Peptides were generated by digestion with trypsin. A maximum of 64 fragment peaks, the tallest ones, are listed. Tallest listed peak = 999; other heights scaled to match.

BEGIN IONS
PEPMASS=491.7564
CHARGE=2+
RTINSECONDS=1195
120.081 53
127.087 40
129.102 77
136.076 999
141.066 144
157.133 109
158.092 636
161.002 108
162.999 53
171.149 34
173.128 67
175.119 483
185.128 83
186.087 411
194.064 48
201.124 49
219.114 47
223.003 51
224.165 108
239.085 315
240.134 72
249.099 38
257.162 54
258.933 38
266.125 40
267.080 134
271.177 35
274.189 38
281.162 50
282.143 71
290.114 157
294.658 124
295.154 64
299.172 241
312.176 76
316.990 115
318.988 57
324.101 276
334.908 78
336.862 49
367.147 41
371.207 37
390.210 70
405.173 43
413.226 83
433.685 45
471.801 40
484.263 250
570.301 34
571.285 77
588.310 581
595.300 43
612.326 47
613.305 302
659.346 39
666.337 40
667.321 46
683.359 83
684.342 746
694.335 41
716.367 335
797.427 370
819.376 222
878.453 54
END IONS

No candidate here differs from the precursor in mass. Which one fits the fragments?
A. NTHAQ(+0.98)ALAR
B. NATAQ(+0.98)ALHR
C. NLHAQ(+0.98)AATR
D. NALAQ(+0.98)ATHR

(D)
Tally of matched b and y ions: 1 for A, 4 for B, 1 for C and 9 for D.

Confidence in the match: almost certain
Labelled peaks:
157.133 int AL-CO
158.092 a2
175.119 y1
185.128 int AL
186.087 b2
271.177 a3
281.162 b3-H2O
282.143 b3-NH3
295.154 y2-NH3
299.172 b3
312.176 y2
390.210 y7-H2O^2+
413.226 y3
484.263 y4
595.300 y5-H2O
613.305 y5
666.337 y6-H2O
667.321 y6-NH3
684.342 y6
797.427 y7